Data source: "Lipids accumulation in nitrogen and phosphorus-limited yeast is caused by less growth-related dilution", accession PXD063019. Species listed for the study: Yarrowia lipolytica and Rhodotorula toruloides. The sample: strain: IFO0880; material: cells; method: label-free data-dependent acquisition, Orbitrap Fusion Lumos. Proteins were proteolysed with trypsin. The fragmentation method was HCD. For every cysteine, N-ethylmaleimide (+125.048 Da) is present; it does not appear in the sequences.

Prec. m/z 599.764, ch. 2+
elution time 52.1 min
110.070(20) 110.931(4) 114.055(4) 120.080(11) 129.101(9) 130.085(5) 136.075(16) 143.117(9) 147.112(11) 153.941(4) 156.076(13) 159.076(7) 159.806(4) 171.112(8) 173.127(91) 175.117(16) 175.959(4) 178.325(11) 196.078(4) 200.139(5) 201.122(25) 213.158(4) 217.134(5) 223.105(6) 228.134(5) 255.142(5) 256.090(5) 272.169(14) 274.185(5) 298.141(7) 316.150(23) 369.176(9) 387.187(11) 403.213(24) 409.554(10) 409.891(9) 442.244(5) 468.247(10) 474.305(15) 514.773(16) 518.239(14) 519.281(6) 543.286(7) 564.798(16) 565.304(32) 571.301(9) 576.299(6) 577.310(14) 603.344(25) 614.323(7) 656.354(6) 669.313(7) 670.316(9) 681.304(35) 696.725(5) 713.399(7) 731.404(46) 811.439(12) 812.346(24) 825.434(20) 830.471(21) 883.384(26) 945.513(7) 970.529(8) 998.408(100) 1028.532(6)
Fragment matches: 136.075 = Imm-Y, 173.127 = a2, 175.117 = y1, 201.122 = b2, 255.142 = y2-NH3, 272.169 = y2, 298.141 = b3-H2O, 316.150 = b3, 369.176 = b4-H2O, 387.187 = b4, 403.213 = y3, 518.239 = y4, 681.304 = b6, 812.346 = y6, 883.384 = y7, 998.408 = y8
Putative IDs:
  SIDAMYDMPR [99%]
Calculated mass: 1197.5158 Da | Intensity explained: 47% | Bond coverage: 7 of 9